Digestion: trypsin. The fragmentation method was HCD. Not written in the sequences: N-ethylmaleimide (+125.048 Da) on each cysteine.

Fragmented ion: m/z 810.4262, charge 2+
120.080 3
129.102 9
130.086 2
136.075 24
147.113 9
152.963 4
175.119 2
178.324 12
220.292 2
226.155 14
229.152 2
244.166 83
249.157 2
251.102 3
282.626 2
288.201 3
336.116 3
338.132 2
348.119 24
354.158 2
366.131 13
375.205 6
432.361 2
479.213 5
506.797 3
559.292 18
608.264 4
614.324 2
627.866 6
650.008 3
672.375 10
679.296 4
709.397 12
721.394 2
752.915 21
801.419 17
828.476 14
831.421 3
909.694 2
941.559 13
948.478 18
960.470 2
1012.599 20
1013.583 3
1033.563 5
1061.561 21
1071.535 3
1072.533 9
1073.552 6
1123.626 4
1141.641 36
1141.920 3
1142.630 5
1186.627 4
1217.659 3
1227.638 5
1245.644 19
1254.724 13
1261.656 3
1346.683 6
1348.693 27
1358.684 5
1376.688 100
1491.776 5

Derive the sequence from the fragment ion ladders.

With m/z 810.4262 and charge 2+, the precursor has a neutral mass of 1618.838 Da.

y ladder as read from the C-terminus, with water plus a proton (19.018) as the base:
y1 147.113: +128.095 = K
y2 244.166: +97.053 = P
y3 375.205: +131.039 = M
y5 559.292: +184.087 = a mass that would fit P + S
y6 672.375: +113.083 = L/I
y7 828.476: +156.101 = R
y8 941.559: +113.083 = L/I
y9 1012.599: +71.040 = A
y10 1141.641: +129.042 = E
y11 1254.724: +113.083 = L/I
What is left from the last y ion to MH+: 365.12 = a mass that would fit C(+125.05) + H

Reading from the N-terminal end, the b series starts at a proton (1.007):
b ion 366.131: +365.124 = a mass that would fit C(+125.05) + H
b ion 479.213: +113.082 = L/I
b ion 679.296: +200.083 = a mass that would fit A + E
b ion 948.478: +269.182 = a mass that would fit L/I + R
b ion 1061.561: +113.083 = L/I
b ion 1245.644: +184.083 = a mass that would fit P + S
b ion 1376.688: +131.044 = M
Last b ion to MH+ minus water: 225.15 = a mass that would fit K + P

Partial sequence: [365.124]LEALRL[184.083]MPK. Each L may be isoleucine.

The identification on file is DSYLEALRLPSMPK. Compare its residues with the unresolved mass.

365.124: DSY, 365.122 by calculation
184.083: PS, 184.085 by calculation
The peptide's calculated mass is 1618.839 Da.

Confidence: 0.99
Marked peaks: b(12)+ = 1376.688; y(2)+ = 244.166; y(10)+ = 1141.641; a(12)+ = 1348.693; immonium Y = 136.075; b(3)-H2O+ = 348.119; b(9)+ = 1061.561; y(13)++ = 752.915; y(9)+ = 1012.599; b(11)+ = 1245.644; y(5)+ = 559.292; b(8)+ = 948.478; parent-H2O++ = 801.419; y(7)+ = 828.476; y(2)-H2O+ = 226.155; b(3)+ = 366.131; y(11)+ = 1254.724; y(8)+ = 941.559; y(12)++ = 709.397; y(6)+ = 672.375; y(1)+ = 147.113; y(1)-H2O+ = 129.102; y(11)++ = 627.866; y(3)+ = 375.205; a(9)+ = 1033.563; b(4)+ = 479.213; b(12)-H2O+ = 1358.684; b(11)-H2O+ = 1227.638; y(10)-H2O+ = 1123.626; b(6)+ = 679.296; SY internal = 251.102; y(9)++ = 506.797; a(11)+ = 1217.659; y(1)-NH3+ = 130.086; b(11)-H2O++ = 614.324; a(3)+ = 338.132